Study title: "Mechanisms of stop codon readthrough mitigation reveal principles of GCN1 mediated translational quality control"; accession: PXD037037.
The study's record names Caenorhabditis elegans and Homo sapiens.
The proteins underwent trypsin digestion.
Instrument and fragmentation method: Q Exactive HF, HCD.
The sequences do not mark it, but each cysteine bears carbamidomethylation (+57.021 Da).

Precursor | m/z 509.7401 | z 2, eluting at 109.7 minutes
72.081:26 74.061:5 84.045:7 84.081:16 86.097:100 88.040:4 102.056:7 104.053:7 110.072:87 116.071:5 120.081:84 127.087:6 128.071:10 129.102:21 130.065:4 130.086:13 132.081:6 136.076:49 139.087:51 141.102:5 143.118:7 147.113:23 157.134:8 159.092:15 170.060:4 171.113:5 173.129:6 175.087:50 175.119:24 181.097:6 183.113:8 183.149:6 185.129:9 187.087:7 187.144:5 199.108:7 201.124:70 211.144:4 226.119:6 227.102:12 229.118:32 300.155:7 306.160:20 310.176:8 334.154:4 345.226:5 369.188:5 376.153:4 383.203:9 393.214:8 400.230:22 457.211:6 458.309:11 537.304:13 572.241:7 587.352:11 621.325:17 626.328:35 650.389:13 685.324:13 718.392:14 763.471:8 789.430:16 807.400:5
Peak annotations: 147.113 y1, 310.176 y2, 457.211 y3, 572.241 y4, 685.324 y5, 334.154 b2, 129.102 y1-H2O, 130.086 y1-NH3, 393.214 y3-CH4SO, 621.325 y5-CH4SO, 807.400 y6-CH4SO, 306.160 a2, 376.153 internal-LDM(+15.99), 84.081 immonium K-NH3, 86.097 immonium L/I, 88.040 immonium D, 104.053 immonium M, 120.081 immonium F, 136.076 immonium Y, 159.092 immonium W
Putative peptide: FWLDM(+15.99)YK (prob. 99%)
Molecular formula: C50H67N9O12S | Calculated mass: 1017.4630 Da | Matched intensity: 39% | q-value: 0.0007 | Protein match: Peptidase M3A/M3B catalytic domain-containing protein (eelo-2, O62512) | Species: Caenorhabditis elegans